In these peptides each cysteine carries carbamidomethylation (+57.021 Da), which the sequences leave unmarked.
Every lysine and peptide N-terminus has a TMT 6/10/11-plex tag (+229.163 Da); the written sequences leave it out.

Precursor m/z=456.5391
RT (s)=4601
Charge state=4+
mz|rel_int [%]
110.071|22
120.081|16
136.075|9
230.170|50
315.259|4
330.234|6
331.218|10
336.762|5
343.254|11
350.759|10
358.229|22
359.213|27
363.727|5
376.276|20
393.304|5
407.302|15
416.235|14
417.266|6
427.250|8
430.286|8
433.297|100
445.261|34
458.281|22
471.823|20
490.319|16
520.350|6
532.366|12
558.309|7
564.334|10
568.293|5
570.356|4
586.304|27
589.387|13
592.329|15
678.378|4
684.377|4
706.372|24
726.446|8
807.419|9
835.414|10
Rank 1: KLLEPVDHGK, almost certain
PTMs: only the fixed ones; Calculated mass: 1822.1285 Da; Matched intensity: 40%; Bonds covered: 7 of 9
Interpreted peaks: 376.276 y1 | 433.297 y2 | 570.356 y3 | 350.759 b2 2+ | 407.302 b3 2+ | 471.823 b4 2+ | 520.350 b5 2+ | 110.071 H immonium | 230.170 whole tag

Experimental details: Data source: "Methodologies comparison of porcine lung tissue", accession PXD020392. The specimen is from Sus scrofa domesticus. Sample details: material: lung tissue; tmt mix: control and hydrogen sulfide inhalation lung samples; fraction: fraction 4. Proteins were proteolysed with trypsin. Note that the data were acquired on Orbitrap Fusion Lumos with HCD fragmentation.